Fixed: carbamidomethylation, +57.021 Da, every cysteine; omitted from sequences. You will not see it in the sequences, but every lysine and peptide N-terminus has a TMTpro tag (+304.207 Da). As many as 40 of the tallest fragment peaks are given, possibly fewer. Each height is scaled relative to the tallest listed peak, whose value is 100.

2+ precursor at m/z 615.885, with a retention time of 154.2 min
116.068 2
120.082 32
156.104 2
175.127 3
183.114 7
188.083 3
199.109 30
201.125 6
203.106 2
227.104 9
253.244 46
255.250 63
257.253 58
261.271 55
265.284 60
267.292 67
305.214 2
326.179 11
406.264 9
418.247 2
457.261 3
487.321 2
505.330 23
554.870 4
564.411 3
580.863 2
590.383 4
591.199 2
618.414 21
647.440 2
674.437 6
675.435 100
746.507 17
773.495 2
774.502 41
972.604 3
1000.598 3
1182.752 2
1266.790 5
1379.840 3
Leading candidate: TVLGVPEVL (prob. 99%)
Mods: only the fixed ones | Elemental formula: C51[13C]7H100N10[15N]2O16 | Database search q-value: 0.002 | From protein: Trifunctional enzyme subunit alpha, mitochondrial (Hadha, G3GXQ3) | Position in protein: 167-175 | Precursor neutral mass: 1229.755 Da | Cleavage: one end was not made by the enzyme
Ions assigned: 305.214 (tag ion); 406.264 (b1); 457.261 (y4); 487.321 (b2-H2O); 505.330 (b2); 618.414 (b3); 647.440 (a4); 675.435 (b4); 746.507 (a5); 774.502 (b5); 972.604 (a7); 1000.598 (b7)

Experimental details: Taxon: Cricetulus griseus. Sample conditions: run type: fraction series; strain: CHO-K1 GS; material: cells; extract: tryptic peptides, high pH reversed-phase fraction; fraction: fraction 2. The protease here was trypsin. Spectra were acquired on timsTOF Pro.